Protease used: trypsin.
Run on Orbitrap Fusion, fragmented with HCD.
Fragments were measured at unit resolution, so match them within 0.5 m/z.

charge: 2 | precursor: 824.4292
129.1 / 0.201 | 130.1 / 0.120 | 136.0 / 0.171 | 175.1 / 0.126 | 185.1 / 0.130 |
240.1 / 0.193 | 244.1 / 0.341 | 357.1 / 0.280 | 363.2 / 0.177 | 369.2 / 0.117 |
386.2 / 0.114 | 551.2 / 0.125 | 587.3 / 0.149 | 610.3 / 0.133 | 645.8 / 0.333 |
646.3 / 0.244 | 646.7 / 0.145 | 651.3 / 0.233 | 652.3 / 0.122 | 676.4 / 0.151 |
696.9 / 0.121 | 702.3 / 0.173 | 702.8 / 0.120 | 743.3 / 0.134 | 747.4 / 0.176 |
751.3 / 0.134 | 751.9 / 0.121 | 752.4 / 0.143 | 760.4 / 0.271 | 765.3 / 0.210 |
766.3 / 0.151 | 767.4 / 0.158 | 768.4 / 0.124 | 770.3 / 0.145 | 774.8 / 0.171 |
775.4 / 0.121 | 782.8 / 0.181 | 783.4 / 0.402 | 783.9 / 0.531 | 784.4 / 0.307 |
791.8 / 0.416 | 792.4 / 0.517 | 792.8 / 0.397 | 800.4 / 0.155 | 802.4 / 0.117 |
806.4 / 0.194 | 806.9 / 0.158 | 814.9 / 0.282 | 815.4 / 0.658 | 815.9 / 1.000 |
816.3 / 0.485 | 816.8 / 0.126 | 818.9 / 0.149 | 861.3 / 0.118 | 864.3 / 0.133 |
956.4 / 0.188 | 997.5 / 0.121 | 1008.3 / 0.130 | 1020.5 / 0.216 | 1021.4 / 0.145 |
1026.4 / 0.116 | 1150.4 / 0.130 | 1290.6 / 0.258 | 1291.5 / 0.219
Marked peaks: 129.1 -> y1-H2O, 240.1 -> b2-NH3, 369.2 -> b3-NH3, 386.2 -> b3, 610.3 -> b5-H2O, 651.3 -> y5, 652.3 -> y5 isotope, 747.4 -> y6-H2O, 751.3 -> b13++ or y13-H2O++, 760.4 -> y13++, 765.3 -> y6, 767.4 -> b7-NH3, 815.9 -> precursor-H2O++, 864.3 -> y7, 997.5 -> b9, 1020.5 -> y9, 1021.4 -> y9 isotope
Ranking: {"QKELEGVVNPIM[Oxidation]M[Oxidation]K": "99%"}
Chemical formula: C70H122N18O23S2
Mass error: +4.1 ppm
Share of listed intensity explained: 26%
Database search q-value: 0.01
Observed mass: 1646.844 Da